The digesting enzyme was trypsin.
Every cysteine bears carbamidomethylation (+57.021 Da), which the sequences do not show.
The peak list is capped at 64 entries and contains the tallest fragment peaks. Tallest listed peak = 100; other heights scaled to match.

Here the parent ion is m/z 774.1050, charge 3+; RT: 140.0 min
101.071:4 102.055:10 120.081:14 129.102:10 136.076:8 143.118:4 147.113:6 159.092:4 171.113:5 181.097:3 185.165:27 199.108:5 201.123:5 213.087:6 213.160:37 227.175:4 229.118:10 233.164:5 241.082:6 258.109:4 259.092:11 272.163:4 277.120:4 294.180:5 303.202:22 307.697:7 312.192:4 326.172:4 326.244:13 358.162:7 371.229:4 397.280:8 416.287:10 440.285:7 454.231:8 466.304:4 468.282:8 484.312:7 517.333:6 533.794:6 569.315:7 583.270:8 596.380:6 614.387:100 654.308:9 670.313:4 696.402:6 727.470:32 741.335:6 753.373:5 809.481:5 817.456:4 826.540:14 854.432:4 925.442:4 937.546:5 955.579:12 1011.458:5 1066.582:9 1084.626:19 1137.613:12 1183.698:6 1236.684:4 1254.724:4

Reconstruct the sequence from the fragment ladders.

The precursor is at m/z 774.1050, its charge is 3+, and its neutral mass is 2319.293 Da.

y series, reading in from the C-terminus, initial value water plus a proton (19.018):
y1 147.113: +128.095 = K
y(n) 303.202: +156.089 = possibly R, or G + V
y(n) 416.287: +113.085 = L/I
y(n) 517.333: +101.046 = T
y(n) 614.387: +97.054 = P
y(n) 727.470: +113.083 = L/I
y(n) 826.540: +99.070 = V
y(n) 955.579: +129.039 = E
y(n) 1084.626: +129.047 = E
y(n) 1183.698: +99.072 = V
y(n) 1254.724: +71.026 = A
MH+ exceeds the last y ion by 1065.58, corresponding to residues not identified by this step

Series: b; read from: N-terminus; start: a proton (1.007):
b2 213.160: +212.153 = possibly L/I + V
b3 326.244: +113.084 = L/I
b4 397.280: +71.036 = A
b5 484.312: +87.032 = S
b(n) 809.481: +325.169 = residues not identified by this step
b(n) 1066.582: +257.101 = possibly A + W, or C(+57.02) + P, or E + Q
b(n) 1137.613: +71.031 = A
b(n) 1236.684: +99.071 = V

From these steps alone: <gap 212.153>LAS<gap 325.169><gap 257.101>AVEEVLPTL<gap 156.089>K. Each L may be isoleucine.

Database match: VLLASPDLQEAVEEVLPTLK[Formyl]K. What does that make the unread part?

VL accounts for the 212.153 gap (calc. 212.152).
PDL accounts for the 325.169 gap (calc. 325.164).
QE accounts for the 257.101 gap (calc. 257.101).
K[Formyl] accounts for the 156.089 gap (calc. 156.090).
The peptide's calculated mass is 2319.294 Da.

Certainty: good, 90%
Peak annotations: immonium Q at 101.071; immonium E at 102.055; y(1)-H2O at 129.102; internal AV-CO at 143.118; y(1) at 147.113; internal AV at 171.113; internal PT-H2O at 181.097; a(2) at 185.165; internal PT at 199.108; internal DL-CO at 201.123; internal PD at 213.087; b(2) at 213.160; internal LL at 227.175; internal DL at 229.118; internal EE-H2O at 241.082; internal QE at 258.109; internal EE at 259.092; internal LPT-H2O at 294.180; y(2) at 303.202; y(5)^2 at 307.697; internal LPT at 312.192; internal PDL at 326.172; b(3) at 326.244; internal VEE at 358.162; internal TLK[Formyl] at 371.229; b(4) at 397.280; y(3) at 416.287; internal PDLQ at 454.231; b(5)-H2O at 466.304; internal PTLK[Formyl] at 468.282; b(5) at 484.312; y(4) at 517.333; internal PDLQE at 583.270; y(5)-H2O at 596.380; y(5) at 614.387; internal PDLQEA at 654.308; y(6) at 727.470; b(8) at 809.481; y(7) at 826.540; y(8) at 955.579; b(10) at 1066.582; y(9) at 1084.626; b(11) at 1137.613; y(10) at 1183.698; b(12) at 1236.684; y(11) at 1254.724